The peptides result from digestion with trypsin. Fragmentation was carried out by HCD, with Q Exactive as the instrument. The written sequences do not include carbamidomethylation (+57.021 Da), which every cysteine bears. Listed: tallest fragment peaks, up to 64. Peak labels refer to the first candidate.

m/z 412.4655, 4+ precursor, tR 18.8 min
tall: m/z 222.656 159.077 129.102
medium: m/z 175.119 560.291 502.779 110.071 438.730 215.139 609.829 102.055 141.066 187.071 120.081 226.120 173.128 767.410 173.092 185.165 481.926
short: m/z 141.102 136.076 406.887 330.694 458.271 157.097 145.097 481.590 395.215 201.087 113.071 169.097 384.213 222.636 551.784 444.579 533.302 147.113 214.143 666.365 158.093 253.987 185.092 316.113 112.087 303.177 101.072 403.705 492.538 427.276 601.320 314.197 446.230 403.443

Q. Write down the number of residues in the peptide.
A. The peptide has 14 residues.

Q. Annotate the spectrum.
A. {"175.119": "y1", "222.656": "y3 2+", "330.694": "y5 2+", "395.215": "y6 2+", "438.730": "y7 2+", "502.779": "y8 2+", "560.291": "y9 2+", "609.829": "y10 2+", "406.887": "y10 3+", "666.365": "y11 2+", "444.579": "y11 3+", "187.071": "b2", "316.113": "b3", "158.093": "y1-NH3", "314.197": "y2-NH3", "427.276": "y3-NH3", "214.143": "y3-NH3 2+", "551.784": "y9-NH3 2+", "601.320": "y10-NH3 2+", "159.077": "a2", "173.092": "int(AE-CO)", "201.087": "int(AE)", "102.055": "Imm-E", "112.087": "Imm-R-NH3"}

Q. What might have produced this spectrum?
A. DAELVDKSETDLRR
Est. probability: 0.99

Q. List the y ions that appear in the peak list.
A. y1, y3, y5, y6, y7, y8, y9, y10 and y11.

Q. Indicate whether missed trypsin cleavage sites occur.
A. Missed after K7 and R13; count 2.